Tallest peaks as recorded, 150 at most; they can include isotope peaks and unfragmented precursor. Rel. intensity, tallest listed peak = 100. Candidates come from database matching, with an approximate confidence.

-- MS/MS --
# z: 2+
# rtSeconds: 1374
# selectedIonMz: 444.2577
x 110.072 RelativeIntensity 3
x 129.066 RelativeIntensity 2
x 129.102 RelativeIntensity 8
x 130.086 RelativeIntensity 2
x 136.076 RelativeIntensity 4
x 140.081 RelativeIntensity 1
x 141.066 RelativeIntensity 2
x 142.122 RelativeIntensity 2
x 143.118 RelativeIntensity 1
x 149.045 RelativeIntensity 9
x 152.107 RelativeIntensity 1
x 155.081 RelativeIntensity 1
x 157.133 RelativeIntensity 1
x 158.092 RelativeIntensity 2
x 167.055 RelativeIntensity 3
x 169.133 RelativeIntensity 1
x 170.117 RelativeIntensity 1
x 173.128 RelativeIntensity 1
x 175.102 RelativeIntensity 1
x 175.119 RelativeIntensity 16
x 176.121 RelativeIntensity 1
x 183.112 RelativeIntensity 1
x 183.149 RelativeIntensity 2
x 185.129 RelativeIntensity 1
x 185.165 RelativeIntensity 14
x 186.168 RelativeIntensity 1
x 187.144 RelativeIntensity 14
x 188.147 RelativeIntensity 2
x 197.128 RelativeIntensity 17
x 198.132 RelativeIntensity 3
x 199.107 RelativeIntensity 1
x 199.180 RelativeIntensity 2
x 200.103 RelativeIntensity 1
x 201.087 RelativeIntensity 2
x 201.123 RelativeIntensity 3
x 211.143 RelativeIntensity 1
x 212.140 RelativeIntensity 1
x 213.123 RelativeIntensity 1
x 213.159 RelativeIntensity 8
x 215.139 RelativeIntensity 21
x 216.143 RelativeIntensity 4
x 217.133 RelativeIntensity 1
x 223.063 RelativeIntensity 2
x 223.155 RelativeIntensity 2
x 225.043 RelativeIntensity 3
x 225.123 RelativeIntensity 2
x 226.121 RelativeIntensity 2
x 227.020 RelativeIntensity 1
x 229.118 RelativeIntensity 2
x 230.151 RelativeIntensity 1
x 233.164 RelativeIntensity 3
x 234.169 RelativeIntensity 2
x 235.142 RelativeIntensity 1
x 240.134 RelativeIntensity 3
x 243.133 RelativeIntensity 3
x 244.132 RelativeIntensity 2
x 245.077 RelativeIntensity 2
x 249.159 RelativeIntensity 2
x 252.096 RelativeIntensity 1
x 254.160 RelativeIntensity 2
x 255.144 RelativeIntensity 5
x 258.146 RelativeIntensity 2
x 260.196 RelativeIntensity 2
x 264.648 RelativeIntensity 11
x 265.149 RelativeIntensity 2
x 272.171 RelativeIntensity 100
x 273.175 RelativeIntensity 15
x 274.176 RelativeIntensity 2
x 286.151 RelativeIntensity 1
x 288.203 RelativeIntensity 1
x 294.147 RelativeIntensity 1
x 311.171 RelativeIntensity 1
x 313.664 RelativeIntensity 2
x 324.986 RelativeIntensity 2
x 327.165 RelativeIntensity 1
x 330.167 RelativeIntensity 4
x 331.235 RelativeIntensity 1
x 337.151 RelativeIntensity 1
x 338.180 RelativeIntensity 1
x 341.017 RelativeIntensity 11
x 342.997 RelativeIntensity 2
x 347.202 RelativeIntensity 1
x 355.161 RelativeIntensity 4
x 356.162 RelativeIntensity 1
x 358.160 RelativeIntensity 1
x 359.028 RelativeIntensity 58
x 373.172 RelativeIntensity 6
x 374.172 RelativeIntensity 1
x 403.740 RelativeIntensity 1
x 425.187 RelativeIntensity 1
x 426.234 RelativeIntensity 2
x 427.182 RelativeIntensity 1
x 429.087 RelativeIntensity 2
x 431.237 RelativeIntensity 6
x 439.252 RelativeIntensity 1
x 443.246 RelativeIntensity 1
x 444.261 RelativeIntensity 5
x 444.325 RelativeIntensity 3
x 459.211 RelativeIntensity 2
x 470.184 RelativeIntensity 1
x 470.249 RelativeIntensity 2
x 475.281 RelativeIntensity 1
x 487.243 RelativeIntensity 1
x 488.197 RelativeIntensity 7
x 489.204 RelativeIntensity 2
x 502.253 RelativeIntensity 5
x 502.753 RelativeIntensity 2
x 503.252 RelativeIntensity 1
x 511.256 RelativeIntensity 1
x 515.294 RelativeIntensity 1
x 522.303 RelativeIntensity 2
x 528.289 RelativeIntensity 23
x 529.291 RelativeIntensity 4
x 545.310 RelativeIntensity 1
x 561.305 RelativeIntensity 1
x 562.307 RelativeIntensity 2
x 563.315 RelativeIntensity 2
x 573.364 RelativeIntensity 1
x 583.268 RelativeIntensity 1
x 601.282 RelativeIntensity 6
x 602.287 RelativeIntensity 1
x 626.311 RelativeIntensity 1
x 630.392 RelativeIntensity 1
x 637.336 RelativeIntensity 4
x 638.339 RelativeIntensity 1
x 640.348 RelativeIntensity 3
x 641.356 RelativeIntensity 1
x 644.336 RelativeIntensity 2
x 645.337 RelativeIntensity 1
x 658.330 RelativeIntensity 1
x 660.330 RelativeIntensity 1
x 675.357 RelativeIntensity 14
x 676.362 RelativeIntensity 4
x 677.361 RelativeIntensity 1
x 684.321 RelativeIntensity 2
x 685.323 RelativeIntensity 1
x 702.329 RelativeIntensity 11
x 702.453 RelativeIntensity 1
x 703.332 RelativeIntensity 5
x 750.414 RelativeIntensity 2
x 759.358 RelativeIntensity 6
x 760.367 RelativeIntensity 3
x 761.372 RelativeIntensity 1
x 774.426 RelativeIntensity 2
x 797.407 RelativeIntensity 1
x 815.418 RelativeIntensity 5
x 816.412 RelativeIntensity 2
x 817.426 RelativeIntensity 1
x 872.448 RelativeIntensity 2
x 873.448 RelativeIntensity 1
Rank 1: LVFPGAQR
ID confidence: near certain
Could also be: -
Modified residues: none; Precursor error: -1.8 ppm; Bond coverage: 5 of 7; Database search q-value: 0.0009; Precursor neutral mass: 886.501 Da; Residues whose order the peaks leave open: G5-Q7
Annotation: y1 175.119, y4 431.237, y5 528.289, y5++ 264.648, y6 675.357, y6++ 338.180, y7 774.426, b2 213.159, y1-NH3 158.092, y2-NH3 286.151, y6-NH3 658.330, a2 185.165, precursor++ 444.261, y1 iso1 176.121, a2 iso1 186.168, y5++ iso1 265.149, y5 iso1 529.291, y6 iso1 676.362, y6 iso2 677.361

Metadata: Organism: Mus musculus. The peptides result from digestion with trypsin. Which instrument and fragmentation? Orbitrap Fusion Lumos and HCD.